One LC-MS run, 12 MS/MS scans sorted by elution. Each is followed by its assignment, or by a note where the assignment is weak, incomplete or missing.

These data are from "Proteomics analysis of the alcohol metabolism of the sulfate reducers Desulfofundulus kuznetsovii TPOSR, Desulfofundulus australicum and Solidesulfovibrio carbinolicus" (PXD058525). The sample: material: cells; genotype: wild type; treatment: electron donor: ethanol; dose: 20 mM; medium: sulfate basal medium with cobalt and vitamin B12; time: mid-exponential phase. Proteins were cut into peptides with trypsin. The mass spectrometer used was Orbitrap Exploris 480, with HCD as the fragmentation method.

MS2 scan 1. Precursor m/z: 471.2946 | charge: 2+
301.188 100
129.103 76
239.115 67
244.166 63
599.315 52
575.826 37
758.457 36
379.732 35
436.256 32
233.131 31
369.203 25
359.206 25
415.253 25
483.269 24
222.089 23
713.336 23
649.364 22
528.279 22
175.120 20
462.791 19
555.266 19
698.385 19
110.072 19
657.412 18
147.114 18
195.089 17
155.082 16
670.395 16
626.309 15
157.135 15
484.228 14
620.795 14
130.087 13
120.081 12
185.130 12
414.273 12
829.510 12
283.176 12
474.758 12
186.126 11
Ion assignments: none
Best candidate: none found
Neutral mass: 940.575 Da
Some peaks fit a peptide that may have been co-isolated: RLEEAVSAADGHR (3+, m/z 470.91): 175.120 is y1 | 484.228 is y4 | 528.279 is b4 | 555.266 is y5 | 599.315 is b5 | 698.385 is b6 | 713.336 is y7

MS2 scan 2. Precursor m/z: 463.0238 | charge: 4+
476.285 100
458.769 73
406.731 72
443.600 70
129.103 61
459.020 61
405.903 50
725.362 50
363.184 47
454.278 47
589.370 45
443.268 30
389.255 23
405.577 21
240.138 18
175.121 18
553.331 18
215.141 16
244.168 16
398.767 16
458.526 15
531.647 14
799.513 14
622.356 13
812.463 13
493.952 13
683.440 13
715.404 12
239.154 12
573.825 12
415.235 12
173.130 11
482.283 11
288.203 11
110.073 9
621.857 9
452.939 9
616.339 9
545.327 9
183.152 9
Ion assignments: 175.121 is y1 +R | 288.203 is y2 +I | 389.255 is y3 +T | 476.285 is y4 +S | 589.370 is y5 +L | 799.513 is y7 +PL | 493.952 is y13+++ | 531.647 is y14+++ +I | 239.154 is b2-H2O | 240.138 is b2-NH3 | 621.857 is b11-H2O++ | 622.356 is b11-NH3++ | 458.526 is parent-H2O++++ | 458.769 is parent-NH3++++ | 110.073 is imm. H | 459.020 is parent-NH3++++ iso1
Best candidate: QKIDKGHDKPLLSTIR 99%
Mods: none
Molecular formula: C81H141N25O24
Calculated monoisotopic mass: 1848.0581 Da
Neutral mass: 1848.066 Da

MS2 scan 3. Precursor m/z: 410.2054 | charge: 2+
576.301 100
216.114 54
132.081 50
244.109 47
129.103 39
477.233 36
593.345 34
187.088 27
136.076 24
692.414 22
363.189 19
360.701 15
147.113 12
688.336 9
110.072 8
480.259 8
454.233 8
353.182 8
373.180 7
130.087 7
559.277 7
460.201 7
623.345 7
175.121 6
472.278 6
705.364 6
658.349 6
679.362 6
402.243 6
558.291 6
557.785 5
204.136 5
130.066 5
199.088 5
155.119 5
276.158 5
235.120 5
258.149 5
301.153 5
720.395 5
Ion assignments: 147.113 is y1 +K | 276.158 is y2 +E | 363.189 is y3 +S | 477.233 is y4 +N | 576.301 is y5 +V | 244.109 is b2 +GW | 129.103 is y1-H2O | 130.087 is y1-NH3 | 258.149 is y2-H2O | 460.201 is y4-NH3 | 558.291 is y5-H2O | 559.277 is y5-NH3 | 373.180 is y6-NH3++ | 216.114 is a2 | 301.153 is int. VNS
Best candidate: GWVNSEK 95%
Mods: none
Molecular formula: C36H54N10O12
Calculated monoisotopic mass: 818.3923 Da
Neutral mass: 818.396 Da

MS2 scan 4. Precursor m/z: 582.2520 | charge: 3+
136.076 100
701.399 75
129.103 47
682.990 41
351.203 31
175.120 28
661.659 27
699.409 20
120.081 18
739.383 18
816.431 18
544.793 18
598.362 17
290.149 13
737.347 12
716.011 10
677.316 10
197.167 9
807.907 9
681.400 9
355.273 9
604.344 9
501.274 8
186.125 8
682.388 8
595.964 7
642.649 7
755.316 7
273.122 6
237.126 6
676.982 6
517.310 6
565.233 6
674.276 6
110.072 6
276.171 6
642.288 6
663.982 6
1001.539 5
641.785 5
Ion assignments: none
Best candidate: no peptide assigned
Neutral mass: 1743.734 Da

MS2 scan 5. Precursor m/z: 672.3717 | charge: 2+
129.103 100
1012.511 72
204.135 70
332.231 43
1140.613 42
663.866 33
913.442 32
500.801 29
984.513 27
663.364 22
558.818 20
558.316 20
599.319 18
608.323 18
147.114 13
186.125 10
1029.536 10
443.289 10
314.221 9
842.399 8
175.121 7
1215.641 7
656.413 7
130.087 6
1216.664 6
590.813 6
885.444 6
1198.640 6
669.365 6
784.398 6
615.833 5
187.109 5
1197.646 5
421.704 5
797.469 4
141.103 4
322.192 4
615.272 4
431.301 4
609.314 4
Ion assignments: none
Best candidate: unidentified
Neutral mass: 1342.729 Da

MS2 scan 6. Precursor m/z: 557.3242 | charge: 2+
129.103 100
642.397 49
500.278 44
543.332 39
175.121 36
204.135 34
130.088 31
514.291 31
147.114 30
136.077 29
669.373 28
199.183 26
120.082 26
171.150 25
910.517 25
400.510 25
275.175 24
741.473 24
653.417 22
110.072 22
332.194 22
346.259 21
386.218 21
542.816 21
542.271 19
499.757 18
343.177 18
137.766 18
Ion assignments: 147.114 is y1 +K | 204.135 is y2 +G | 275.175 is y3 +A | 332.194 is y4 +G | 343.177 is b3 +ARD | 669.373 is b7 | 910.517 is b10 +LGA | 129.103 is y1-H2O | 130.088 is y1-NH3
Best candidate: ARDALAALGAGK 95%
Mods: none
Molecular formula: C47H84N16O15
Calculated monoisotopic mass: 1112.6302 Da
Neutral mass: 1112.634 Da

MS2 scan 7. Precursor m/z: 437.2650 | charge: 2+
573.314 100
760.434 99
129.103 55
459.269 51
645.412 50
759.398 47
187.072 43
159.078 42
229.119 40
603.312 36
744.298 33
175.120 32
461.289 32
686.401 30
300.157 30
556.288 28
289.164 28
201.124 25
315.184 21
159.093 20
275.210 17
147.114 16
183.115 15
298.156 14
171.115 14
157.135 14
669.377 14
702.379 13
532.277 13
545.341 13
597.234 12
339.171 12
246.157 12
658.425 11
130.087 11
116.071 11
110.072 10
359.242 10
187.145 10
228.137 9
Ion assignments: 147.114 is y1 +K | 275.210 is y2 +K | 461.289 is y3 +W | 645.412 is y5 +AI | 760.434 is y6 +D | 229.119 is b2 +LD | 300.157 is b3 +A | 129.103 is y1-H2O | 130.087 is y1-NH3 | 201.124 is a2 | 159.093 is imm. W
Best candidate: LDAIWKK 95%
Mods: none
Molecular formula: C42H68N10O10
Calculated monoisotopic mass: 872.5120 Da
Neutral mass: 872.515 Da
Probable co-eluting peptide: DALNGLGGR (2+, m/z 436.74): 175.120 is y1 | 187.072 is b2 | 289.164 is y3 | 459.269 is y5 | 573.314 is y6 | 686.401 is y7

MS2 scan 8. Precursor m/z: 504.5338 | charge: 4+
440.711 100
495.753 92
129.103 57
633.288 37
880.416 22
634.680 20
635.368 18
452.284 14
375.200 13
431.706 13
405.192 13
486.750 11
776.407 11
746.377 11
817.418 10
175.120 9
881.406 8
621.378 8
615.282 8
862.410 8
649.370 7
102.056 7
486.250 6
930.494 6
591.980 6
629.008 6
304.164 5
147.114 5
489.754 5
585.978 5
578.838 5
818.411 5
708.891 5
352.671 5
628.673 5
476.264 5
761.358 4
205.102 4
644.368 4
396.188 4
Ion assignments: none
Best candidate: no confident match
Neutral mass: 2014.106 Da

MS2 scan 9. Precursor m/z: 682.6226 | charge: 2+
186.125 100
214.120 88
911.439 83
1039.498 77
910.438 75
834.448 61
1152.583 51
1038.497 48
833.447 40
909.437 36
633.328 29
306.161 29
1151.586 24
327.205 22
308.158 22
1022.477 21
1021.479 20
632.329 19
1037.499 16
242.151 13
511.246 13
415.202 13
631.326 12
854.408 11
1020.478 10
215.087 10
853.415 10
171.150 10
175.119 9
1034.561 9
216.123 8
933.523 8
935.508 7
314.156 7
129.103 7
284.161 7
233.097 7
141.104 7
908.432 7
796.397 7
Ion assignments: none
Best candidate: unassigned
Neutral mass: 1363.231 Da

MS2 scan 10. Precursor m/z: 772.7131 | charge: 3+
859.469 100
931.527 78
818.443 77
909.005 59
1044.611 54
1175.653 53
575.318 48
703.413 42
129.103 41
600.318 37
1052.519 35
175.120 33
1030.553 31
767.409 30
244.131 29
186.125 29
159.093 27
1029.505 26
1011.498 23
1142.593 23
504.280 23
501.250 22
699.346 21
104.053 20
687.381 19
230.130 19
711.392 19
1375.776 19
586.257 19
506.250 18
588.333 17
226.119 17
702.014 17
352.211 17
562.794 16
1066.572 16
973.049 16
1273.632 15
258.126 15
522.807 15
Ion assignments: none
Best candidate: no reliable match
Neutral mass: 2315.117 Da
Some peaks fit a peptide that may have been co-isolated: WADKVGGDISIMLLDKASLER (3+, m/z 773.08): 175.120 is y1 | 258.126 is b2 | 504.280 is y4 | 575.318 is y5 | 600.318 is b5 | 703.413 is y6 | 931.527 is y8 | 1029.505 is b10 | 1044.611 is y9 | 1175.653 is y10 | 1273.632 is b12

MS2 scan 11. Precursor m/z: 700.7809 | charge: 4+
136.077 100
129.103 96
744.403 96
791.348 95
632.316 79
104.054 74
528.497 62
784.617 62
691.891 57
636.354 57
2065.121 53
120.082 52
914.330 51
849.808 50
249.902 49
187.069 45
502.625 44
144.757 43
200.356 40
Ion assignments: none
Best candidate: not identified
Neutral mass: 2799.094 Da

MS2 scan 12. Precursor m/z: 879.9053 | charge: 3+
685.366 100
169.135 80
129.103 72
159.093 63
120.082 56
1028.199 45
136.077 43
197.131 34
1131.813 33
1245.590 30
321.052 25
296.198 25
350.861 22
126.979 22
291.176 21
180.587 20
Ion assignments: none
Best candidate: unidentified
Neutral mass: 2636.694 Da